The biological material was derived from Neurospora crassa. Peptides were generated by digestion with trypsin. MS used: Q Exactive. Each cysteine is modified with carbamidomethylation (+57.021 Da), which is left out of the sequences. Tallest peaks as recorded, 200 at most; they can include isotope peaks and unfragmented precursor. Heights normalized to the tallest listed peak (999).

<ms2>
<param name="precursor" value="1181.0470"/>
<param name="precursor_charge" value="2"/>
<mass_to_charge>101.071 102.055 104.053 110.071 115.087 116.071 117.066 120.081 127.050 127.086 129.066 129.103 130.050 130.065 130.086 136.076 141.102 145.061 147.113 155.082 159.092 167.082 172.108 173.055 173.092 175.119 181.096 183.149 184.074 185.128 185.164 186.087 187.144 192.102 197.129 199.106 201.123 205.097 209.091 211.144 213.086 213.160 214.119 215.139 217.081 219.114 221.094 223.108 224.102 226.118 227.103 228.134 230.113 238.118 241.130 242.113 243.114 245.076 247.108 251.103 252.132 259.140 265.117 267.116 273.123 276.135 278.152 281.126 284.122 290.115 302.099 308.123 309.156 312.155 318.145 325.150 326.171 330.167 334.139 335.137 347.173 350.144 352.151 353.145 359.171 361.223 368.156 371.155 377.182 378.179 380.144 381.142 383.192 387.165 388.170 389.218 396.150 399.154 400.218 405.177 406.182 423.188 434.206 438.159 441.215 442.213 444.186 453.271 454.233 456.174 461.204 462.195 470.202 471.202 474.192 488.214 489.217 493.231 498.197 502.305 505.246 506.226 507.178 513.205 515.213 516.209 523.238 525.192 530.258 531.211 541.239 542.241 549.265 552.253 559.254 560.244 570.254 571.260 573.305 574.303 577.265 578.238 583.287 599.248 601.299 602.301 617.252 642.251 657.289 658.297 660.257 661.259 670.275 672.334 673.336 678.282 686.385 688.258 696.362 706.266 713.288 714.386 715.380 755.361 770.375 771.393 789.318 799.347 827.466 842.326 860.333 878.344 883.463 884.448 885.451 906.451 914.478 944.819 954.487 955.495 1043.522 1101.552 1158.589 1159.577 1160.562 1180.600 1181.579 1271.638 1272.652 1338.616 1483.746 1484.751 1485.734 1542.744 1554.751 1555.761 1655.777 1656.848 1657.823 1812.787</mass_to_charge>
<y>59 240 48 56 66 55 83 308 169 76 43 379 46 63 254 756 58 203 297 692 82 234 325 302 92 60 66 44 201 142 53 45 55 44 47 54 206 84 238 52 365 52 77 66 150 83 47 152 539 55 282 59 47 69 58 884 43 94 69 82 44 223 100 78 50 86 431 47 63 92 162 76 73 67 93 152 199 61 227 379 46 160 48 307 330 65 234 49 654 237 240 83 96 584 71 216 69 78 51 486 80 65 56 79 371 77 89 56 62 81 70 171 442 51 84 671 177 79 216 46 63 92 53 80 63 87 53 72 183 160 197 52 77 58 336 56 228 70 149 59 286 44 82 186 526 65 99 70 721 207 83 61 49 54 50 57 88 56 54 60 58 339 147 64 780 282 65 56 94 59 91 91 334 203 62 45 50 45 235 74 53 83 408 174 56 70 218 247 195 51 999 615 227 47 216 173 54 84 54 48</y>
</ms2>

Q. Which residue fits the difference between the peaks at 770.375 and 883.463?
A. The two peaks differ by 113.088; this matches leucine or isoleucine (L/I), residue mass 113.084.

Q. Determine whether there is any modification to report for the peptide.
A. The answer is no.

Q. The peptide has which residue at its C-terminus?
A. Lysine (K).

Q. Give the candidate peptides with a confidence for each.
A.
1) GDEPGSYTAPDLGFAILSEYMK | very strong, 99%

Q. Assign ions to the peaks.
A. y_1 = 147.11; y_2 = 278.15; y_3 = 441.22; y_4 = 570.25; y_5 = 657.29; y_6 = 770.38; y_7 = 883.46; y_8 = 954.49; y_9 = 1101.55; y_10 = 1158.59; y_13 = 1483.75; b_2 = 173.06; b_3 = 302.10; b_4 = 399.15; b_5 = 456.17; b_7 = 706.27; b_9 = 878.34; y_1-H2O = 129.10; y_1-NH3 = 130.09; y_4-H2O = 552.25; b_4-H2O = 381.14; b_5-H2O = 438.16; b_6-H2O = 525.19; b_7-H2O = 688.26; b_8-H2O = 789.32; b_9-H2O = 860.33; a_2 = 145.06; a_4 = 371.16; int(PGS-H2O) = 224.10; int(PGS) = 242.11; int(GFA) = 276.14; int(EPG) = 284.12; int(GSY-H2O) = 290.12; int(GSY) = 308.12; int(LSE-H2O) = 312.16; int(PDL) = 326.17; int(LSE) = 330.17; int(SYT-H2O) = 334.14; int(SYT) = 352.15; int(SEY) = 380.14; int(PDLG) = 383.19; int(LGFA) = 389.22; int(PGSY) = 405.18; int(SYTA) = 423.19; int(LSEY) = 493.23; int(PGSYT) = 506.23; int(PDLGF) = 530.26; int(PDLGFA) = 601.30; E immonium = 102.06; M immonium = 104.05; F immonium = 120.08; Y immonium = 136.08; int(PGS) isotope = 243.11; int(PGSY) isotope = 406.18; y_4 isotope = 571.26; int(PDLGFA) isotope = 602.30; y_5 isotope = 658.30; y_8 isotope = 955.50; y_13 isotope = 1484.75

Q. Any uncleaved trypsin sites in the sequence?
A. None.

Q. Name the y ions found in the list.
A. y1, y2, y3, y4, y5, y6, y7, y8, y9, y10 and y13.